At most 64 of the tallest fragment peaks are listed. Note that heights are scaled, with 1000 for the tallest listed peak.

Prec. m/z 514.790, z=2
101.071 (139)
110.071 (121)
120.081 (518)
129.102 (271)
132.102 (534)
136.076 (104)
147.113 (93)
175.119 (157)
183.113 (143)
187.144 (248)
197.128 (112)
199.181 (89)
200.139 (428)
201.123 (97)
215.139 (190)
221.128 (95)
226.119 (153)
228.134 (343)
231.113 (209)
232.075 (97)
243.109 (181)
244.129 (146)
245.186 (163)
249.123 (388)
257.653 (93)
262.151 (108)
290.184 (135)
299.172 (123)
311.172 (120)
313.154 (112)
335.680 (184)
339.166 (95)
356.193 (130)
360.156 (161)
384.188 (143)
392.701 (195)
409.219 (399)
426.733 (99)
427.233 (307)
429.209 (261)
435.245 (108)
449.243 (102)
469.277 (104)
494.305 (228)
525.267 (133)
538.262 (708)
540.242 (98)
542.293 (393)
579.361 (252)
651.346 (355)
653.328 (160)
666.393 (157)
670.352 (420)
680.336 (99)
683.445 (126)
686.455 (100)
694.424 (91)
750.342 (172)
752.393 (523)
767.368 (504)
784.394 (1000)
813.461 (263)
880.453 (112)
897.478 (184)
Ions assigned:
132.10: y1 +I
245.19: y2 +I
244.13: b2 +DK
429.21: b4 +NA
542.29: b5 +L
670.35: b6 +Q
335.68: b6++
784.39: b7 +N
392.70: b7++
897.48: b8 +I
449.24: b8++
469.28: y4-H2O
226.12: b2-H2O
525.27: b5-NH3
653.33: b6-NH3
767.37: b7-NH3
384.19: b7-NH3++
880.45: b8-NH3
299.17: NAL internal
356.19: LQN internal
427.23: NALQ internal
101.07: imm(Q)
Peptide call: DKNALQNII
Posterior probability: 99%
Formula: C44H77N13O15
Calculated mass: 1027.5662 Da
Bond coverage: 6 of 8
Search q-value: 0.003
Source protein: Periostin (POSTN, Q15063)
Residues: 555-563
Organism: Homo sapiens

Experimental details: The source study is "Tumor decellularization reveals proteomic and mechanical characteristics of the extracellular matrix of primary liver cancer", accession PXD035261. Organism of origin: Homo sapiens. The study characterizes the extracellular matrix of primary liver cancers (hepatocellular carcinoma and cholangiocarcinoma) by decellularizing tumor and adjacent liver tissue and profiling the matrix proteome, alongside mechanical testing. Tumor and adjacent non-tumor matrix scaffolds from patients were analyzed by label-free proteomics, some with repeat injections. Proteolytic enzyme: trypsin. Instrument and fragmentation method: Orbitrap Fusion Lumos, HCD.